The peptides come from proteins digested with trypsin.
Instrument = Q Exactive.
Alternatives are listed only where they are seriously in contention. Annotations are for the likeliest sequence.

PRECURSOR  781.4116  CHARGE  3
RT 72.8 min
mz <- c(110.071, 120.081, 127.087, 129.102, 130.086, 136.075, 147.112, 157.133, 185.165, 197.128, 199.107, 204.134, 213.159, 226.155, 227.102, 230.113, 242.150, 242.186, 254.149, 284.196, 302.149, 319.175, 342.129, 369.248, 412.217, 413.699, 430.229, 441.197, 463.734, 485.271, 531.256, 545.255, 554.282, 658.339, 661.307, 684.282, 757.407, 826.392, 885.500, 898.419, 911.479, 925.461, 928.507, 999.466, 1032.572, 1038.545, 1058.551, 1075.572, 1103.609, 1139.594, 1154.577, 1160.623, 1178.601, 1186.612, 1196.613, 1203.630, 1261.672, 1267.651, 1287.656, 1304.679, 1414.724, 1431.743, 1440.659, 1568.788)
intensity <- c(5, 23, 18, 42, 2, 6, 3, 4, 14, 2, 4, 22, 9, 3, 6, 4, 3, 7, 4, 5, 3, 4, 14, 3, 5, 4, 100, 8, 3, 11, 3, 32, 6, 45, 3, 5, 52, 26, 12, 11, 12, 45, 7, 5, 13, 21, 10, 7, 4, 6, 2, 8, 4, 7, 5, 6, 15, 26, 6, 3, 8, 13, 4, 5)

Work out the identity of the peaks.
y4 (430.229), y7 (757.407), b9 (925.461), y6 (658.339), y1-H2O (129.102), y5 (545.255), b8 (826.392), b13 (1267.651), imm. F (120.081), y2 (204.134), b10 (1038.545), internal VI-CO (185.165), internal DPE (342.129), y8-NH3 (911.479), b5 (485.271), y9-NH3 (1058.551), internal VI (213.159), b14 (1414.724), internal PEDV (441.197), y11-NH3 (1186.612), b2 (242.186), y9 (1075.572), y8 (928.507), internal PE (227.102), b11 (1139.594), y11 (1203.630), y12-NH3 (1287.656), internal PEDVI (554.282), b12 (1196.613), y4-H2O (412.217), b15-NH3 (1568.788), internal TGA (230.113), internal PE-CO (199.107), b12-H2O (1178.601), internal FK[Carbamyl] (319.175), b8^2 (413.699), y1 (147.112), y12 (1304.679), y1-NH3 (130.086)

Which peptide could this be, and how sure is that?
{"LKGADPEDVITGAFK[Carbamyl]VLDPEGK": "90%"}